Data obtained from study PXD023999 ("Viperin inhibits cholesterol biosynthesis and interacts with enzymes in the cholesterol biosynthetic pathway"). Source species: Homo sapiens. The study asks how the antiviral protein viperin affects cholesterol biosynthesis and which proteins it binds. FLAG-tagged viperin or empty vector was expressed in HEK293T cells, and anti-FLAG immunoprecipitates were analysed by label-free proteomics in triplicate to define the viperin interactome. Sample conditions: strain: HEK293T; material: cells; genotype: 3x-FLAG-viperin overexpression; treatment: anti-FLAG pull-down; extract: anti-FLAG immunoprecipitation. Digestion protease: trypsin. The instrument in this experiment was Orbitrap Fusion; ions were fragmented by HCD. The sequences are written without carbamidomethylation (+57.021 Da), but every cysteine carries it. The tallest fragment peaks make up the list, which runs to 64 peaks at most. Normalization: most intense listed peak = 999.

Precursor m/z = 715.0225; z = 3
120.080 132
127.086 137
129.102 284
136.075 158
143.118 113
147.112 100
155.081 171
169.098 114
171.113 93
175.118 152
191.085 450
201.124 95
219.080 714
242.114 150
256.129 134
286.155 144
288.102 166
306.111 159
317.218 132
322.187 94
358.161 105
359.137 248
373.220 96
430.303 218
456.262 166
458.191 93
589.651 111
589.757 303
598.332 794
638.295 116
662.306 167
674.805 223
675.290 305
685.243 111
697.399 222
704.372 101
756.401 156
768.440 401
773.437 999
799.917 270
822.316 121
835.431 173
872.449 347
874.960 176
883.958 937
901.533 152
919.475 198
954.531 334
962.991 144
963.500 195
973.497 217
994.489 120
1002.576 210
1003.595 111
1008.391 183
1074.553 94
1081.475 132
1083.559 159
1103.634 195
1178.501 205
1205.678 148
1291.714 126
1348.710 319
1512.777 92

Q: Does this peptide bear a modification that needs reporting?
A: Modified: yes (oxidation on M1).

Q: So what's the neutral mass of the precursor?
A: In daltons, 2142.046, from (m/z − 1.00728) × 3.

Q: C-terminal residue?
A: Arginine, written R.

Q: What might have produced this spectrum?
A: M(ox)ASAPASYGSTTTKPMGLLSR [high, 99%]

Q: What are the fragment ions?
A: y7 (773.437); y17²⁺ (883.958); b2 (219.080); a2 (191.085); y13 (1348.710); y15²⁺ (799.917); b4-H2O (359.137); y9 (1002.576); y18²⁺ (919.475); y19²⁺ 13C (963.500); y10 (1103.634); y17-H2O²⁺ (874.960); y16²⁺ (835.431); b2-CH4SO (155.081); b3-H2O (288.102); b3 (306.111); immonium Y (136.075); y14²⁺ (756.401); y1 (175.118); y8 (901.533); b3-CH4SO (242.114); y19²⁺ (962.991); int SAP (256.129); y12 (1291.714); int AP (169.098); int GL-CO (143.118); int LS (201.124); int GL (171.113)
Looks chimeric with: IEDVTPIPSDSTR (2+), giving b3 (358.161); y6 (662.306); y8 (872.449); y9 (973.497)